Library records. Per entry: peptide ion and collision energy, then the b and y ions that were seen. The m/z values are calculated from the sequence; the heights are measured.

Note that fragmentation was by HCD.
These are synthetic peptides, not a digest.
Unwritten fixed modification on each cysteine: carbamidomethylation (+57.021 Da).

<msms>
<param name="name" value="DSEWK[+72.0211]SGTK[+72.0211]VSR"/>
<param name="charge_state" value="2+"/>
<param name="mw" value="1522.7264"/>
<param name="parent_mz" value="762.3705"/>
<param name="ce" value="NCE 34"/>
<peaks>
  <peak m_z="175.1190" ab="35" assignment="y1"/>
  <peak m_z="203.0663" ab="4" assignment="b2"/>
  <peak m_z="262.1510" ab="15" assignment="y2"/>
  <peak m_z="332.1089" ab="9" assignment="b3"/>
  <peak m_z="361.2194" ab="7" assignment="y3"/>
  <peak m_z="518.1882" ab="6" assignment="b4"/>
  <peak m_z="719.4046" ab="31" assignment="y6"/>
  <peak m_z="806.4366" ab="100" assignment="y7"/>
  <peak m_z="1006.5527" ab="45" assignment="y8"/>
  <peak m_z="1192.6321" ab="13" assignment="y9"/>
</peaks>
</msms>

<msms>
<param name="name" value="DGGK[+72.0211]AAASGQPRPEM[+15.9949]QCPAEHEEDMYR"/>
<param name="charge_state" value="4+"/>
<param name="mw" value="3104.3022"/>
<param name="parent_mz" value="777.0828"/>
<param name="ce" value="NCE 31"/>
<peaks>
  <peak m_z="173.0557" ab="39" assignment="b2"/>
  <peak m_z="175.1190" ab="100" assignment="y1"/>
  <peak m_z="230.0771" ab="33" assignment="b3"/>
  <peak m_z="251.1188" ab="6" assignment="b5^2"/>
  <peak m_z="327.1361" ab="9" assignment="y7^3"/>
  <peak m_z="338.1823" ab="12" assignment="y2"/>
  <peak m_z="357.1498" ab="3" assignment="y5^2"/>
  <peak m_z="430.1932" ab="80" assignment="b4"/>
  <peak m_z="469.2228" ab="66" assignment="y3"/>
  <peak m_z="490.2005" ab="40" assignment="y7^2"/>
  <peak m_z="501.2303" ab="61" assignment="b5"/>
  <peak m_z="571.2218" ab="3" assignment="y13^3"/>
  <peak m_z="572.2675" ab="30" assignment="b6"/>
  <peak m_z="584.2497" ab="17" assignment="y4"/>
  <peak m_z="590.2404" ab="15" assignment="y9^2"/>
  <peak m_z="633.3153" ab="7" assignment="b13^2"/>
  <peak m_z="638.7668" ab="33" assignment="y10^2"/>
  <peak m_z="643.3046" ab="2" assignment="b7"/>
  <peak m_z="713.2923" ab="11" assignment="y5"/>
  <peak m_z="730.3366" ab="12" assignment="b8"/>
  <peak m_z="771.3543" ab="9" assignment="b15^2"/>
  <peak m_z="787.3581" ab="2" assignment="b9"/>
  <peak m_z="792.6649" ab="10" assignment="y19^3"/>
  <peak m_z="798.3464" ab="6" assignment="b22^3"/>
  <peak m_z="841.3605" ab="14" assignment="b23^3"/>
  <peak m_z="842.3349" ab="37" assignment="y6"/>
  <peak m_z="915.4166" ab="9" assignment="b10"/>
  <peak m_z="959.4181" ab="1" assignment="y24^3"/>
  <peak m_z="979.3938" ab="63" assignment="y7"/>
  <peak m_z="997.4324" ab="42" assignment="y26^3"/>
  <peak m_z="1095.9537" ab="4" assignment="y17^2"/>
  <peak m_z="1108.4364" ab="11" assignment="y8"/>
  <peak m_z="1168.5706" ab="3" assignment="b12"/>
  <peak m_z="1179.4735" ab="14" assignment="y9"/>
  <peak m_z="1197.0159" ab="8" assignment="b22^2"/>
  <peak m_z="1261.5372" ab="10" assignment="b23^2"/>
  <peak m_z="1276.5262" ab="27" assignment="y10"/>
  <peak m_z="1319.0507" ab="4" assignment="b24^2"/>
</peaks>
</msms>

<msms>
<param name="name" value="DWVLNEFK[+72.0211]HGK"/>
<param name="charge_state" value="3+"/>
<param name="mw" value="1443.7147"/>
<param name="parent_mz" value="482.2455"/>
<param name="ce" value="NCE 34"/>
<peaks>
  <peak m_z="147.1128" ab="14" assignment="y1"/>
  <peak m_z="204.1343" ab="24" assignment="y2"/>
  <peak m_z="302.1135" ab="82" assignment="b2"/>
  <peak m_z="341.1932" ab="81" assignment="y3"/>
  <peak m_z="401.1819" ab="6" assignment="b3"/>
  <peak m_z="409.2138" ab="6" assignment="y6^2"/>
  <peak m_z="466.2352" ab="29" assignment="y7^2"/>
  <peak m_z="514.2660" ab="11" assignment="b4"/>
  <peak m_z="522.7773" ab="27" assignment="y8^2"/>
  <peak m_z="541.3093" ab="43" assignment="y4"/>
  <peak m_z="572.3115" ab="10" assignment="y9^2"/>
  <peak m_z="688.3777" ab="56" assignment="y5"/>
  <peak m_z="817.4203" ab="48" assignment="y6"/>
  <peak m_z="931.4632" ab="100" assignment="y7"/>
  <peak m_z="1044.5472" ab="16" assignment="y8"/>
</peaks>
</msms>

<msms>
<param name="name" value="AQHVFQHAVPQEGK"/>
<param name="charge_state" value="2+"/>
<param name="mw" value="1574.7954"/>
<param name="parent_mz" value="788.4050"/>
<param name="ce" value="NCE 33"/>
<peaks>
  <peak m_z="204.1343" ab="8" assignment="y2"/>
  <peak m_z="333.1768" ab="22" assignment="y3"/>
  <peak m_z="337.1619" ab="35" assignment="b3"/>
  <peak m_z="436.2303" ab="22" assignment="b4"/>
  <peak m_z="558.2882" ab="100" assignment="y5"/>
  <peak m_z="558.2909" ab="100" assignment="b10^2"/>
  <peak m_z="583.2987" ab="24" assignment="b5"/>
  <peak m_z="657.3566" ab="10" assignment="y6"/>
  <peak m_z="688.8571" ab="9" assignment="y12^2"/>
  <peak m_z="711.3573" ab="9" assignment="b6"/>
  <peak m_z="728.3937" ab="16" assignment="y7"/>
  <peak m_z="848.4162" ab="10" assignment="b7"/>
  <peak m_z="865.4526" ab="14" assignment="y8"/>
  <peak m_z="919.4533" ab="31" assignment="b8"/>
  <peak m_z="1018.5217" ab="38" assignment="b9"/>
  <peak m_z="1140.5796" ab="18" assignment="y10"/>
</peaks>
</msms>

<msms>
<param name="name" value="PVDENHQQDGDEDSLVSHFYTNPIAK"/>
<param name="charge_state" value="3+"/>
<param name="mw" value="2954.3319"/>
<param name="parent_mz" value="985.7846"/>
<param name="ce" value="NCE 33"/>
<peaks>
  <peak m_z="147.1128" ab="35" assignment="y1"/>
  <peak m_z="197.1284" ab="20" assignment="b2"/>
  <peak m_z="218.1499" ab="100" assignment="y2"/>
  <peak m_z="312.1554" ab="28" assignment="b3"/>
  <peak m_z="331.2340" ab="8" assignment="y3"/>
  <peak m_z="428.2867" ab="51" assignment="y4"/>
  <peak m_z="532.2256" ab="7" assignment="b9^2"/>
  <peak m_z="542.3297" ab="10" assignment="y5"/>
  <peak m_z="545.7877" ab="37" assignment="y9^2"/>
  <peak m_z="555.2409" ab="14" assignment="b5"/>
  <peak m_z="589.3036" ab="10" assignment="y10^2"/>
  <peak m_z="618.2498" ab="27" assignment="b11^2"/>
  <peak m_z="638.8379" ab="8" assignment="y11^2"/>
  <peak m_z="643.3774" ab="17" assignment="y6"/>
  <peak m_z="692.2998" ab="26" assignment="b6"/>
  <peak m_z="740.2845" ab="23" assignment="b13^2"/>
  <peak m_z="783.8006" ab="26" assignment="b14^2"/>
  <peak m_z="806.4407" ab="42" assignment="y7"/>
  <peak m_z="820.3584" ab="33" assignment="b7"/>
  <peak m_z="948.4170" ab="12" assignment="b8"/>
  <peak m_z="953.5091" ab="52" assignment="y8"/>
  <peak m_z="1001.9223" ab="14" assignment="b18^2"/>
  <peak m_z="1063.4440" ab="31" assignment="b9"/>
  <peak m_z="1075.4565" ab="27" assignment="b19^2"/>
  <peak m_z="1090.5680" ab="25" assignment="y9"/>
  <peak m_z="1156.9882" ab="10" assignment="b20^2"/>
  <peak m_z="1177.6000" ab="64" assignment="y10"/>
  <peak m_z="1207.5120" ab="16" assignment="b21^2"/>
  <peak m_z="1235.4923" ab="16" assignment="b11"/>
  <peak m_z="1264.5334" ab="67" assignment="b22^2"/>
  <peak m_z="1276.6685" ab="24" assignment="y11"/>
  <peak m_z="1479.5619" ab="23" assignment="b13"/>
  <peak m_z="1566.5939" ab="14" assignment="b14"/>
  <peak m_z="1679.6780" ab="8" assignment="b15"/>
  <peak m_z="1778.7463" ab="13" assignment="b16"/>
</peaks>
</msms>

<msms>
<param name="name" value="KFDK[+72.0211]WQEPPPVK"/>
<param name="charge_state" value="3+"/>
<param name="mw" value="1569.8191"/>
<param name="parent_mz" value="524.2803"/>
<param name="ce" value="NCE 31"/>
<peaks>
  <peak m_z="147.1128" ab="44" assignment="y1"/>
  <peak m_z="246.1812" ab="5" assignment="y2"/>
  <peak m_z="269.1734" ab="40" assignment="y5^2"/>
  <peak m_z="276.1707" ab="6" assignment="b2"/>
  <peak m_z="343.2340" ab="29" assignment="y3"/>
  <peak m_z="391.1976" ab="11" assignment="b3"/>
  <peak m_z="440.2867" ab="60" assignment="y4"/>
  <peak m_z="517.7507" ab="7" assignment="b7^2"/>
  <peak m_z="537.3395" ab="100" assignment="y5"/>
  <peak m_z="566.2771" ab="3" assignment="b8^2"/>
  <peak m_z="591.3137" ab="18" assignment="b4"/>
  <peak m_z="666.3821" ab="5" assignment="y6"/>
  <peak m_z="777.3930" ab="59" assignment="b5"/>
  <peak m_z="905.4516" ab="17" assignment="b6"/>
  <peak m_z="1034.4941" ab="3" assignment="b7"/>
</peaks>
</msms>

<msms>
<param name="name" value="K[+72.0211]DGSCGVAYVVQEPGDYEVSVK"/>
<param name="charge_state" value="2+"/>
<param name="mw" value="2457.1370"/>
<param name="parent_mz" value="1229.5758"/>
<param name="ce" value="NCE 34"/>
<peaks>
  <peak m_z="147.1128" ab="18" assignment="y1"/>
  <peak m_z="246.1812" ab="6" assignment="y2"/>
  <peak m_z="316.1503" ab="29" assignment="b2"/>
  <peak m_z="333.2133" ab="20" assignment="y3"/>
  <peak m_z="373.1718" ab="11" assignment="b3"/>
  <peak m_z="432.2816" ab="21" assignment="y4"/>
  <peak m_z="460.2038" ab="7" assignment="b4"/>
  <peak m_z="561.3243" ab="12" assignment="y5"/>
  <peak m_z="724.3876" ab="23" assignment="y6"/>
  <peak m_z="993.4888" ab="100" assignment="y9"/>
  <peak m_z="1122.5314" ab="14" assignment="y10"/>
  <peak m_z="1250.5900" ab="14" assignment="y11"/>
  <peak m_z="1349.6583" ab="31" assignment="y12"/>
  <peak m_z="1448.7268" ab="16" assignment="y13"/>
  <peak m_z="1611.7900" ab="14" assignment="y14"/>
  <peak m_z="1682.8271" ab="13" assignment="y15"/>
</peaks>
</msms>